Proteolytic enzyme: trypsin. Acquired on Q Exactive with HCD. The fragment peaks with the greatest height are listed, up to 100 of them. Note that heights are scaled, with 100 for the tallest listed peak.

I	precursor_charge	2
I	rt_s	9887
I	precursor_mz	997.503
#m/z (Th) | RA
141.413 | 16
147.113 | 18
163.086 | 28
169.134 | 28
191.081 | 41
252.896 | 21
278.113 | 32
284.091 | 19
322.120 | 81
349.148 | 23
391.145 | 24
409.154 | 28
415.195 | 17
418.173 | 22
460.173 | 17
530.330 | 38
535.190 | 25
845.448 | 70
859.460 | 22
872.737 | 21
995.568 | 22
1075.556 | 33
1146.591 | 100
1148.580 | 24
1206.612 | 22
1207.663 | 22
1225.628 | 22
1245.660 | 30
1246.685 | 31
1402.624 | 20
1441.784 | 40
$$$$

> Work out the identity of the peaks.
147.113	y1 +K
530.330	y6
845.448	y8 +WE
1075.556	y10 +MV
1146.591	y11 +A
1245.660	y12 +V
1441.784	y14 +PV
191.081	b1 +[Carbamyl]-F
322.120	b2 +M
409.154	b3 +S
391.145	b3-H2O
535.190	b5-H2O
163.086	a1
415.195	int(VWE)

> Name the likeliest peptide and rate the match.
[Carbamyl]-FMSSGPVVAMVWEGAGVVK
Estimated probability: 90%

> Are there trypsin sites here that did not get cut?
No missed sites.

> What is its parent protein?
nucleoside-diphosphate kinase (NEMVEDRAFT_v1g115087, A7SE67), residues 79 to 97.

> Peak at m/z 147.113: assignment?
The peak at m/z 147.113 is the ion y1, which here means the last residue (K), charge 1+.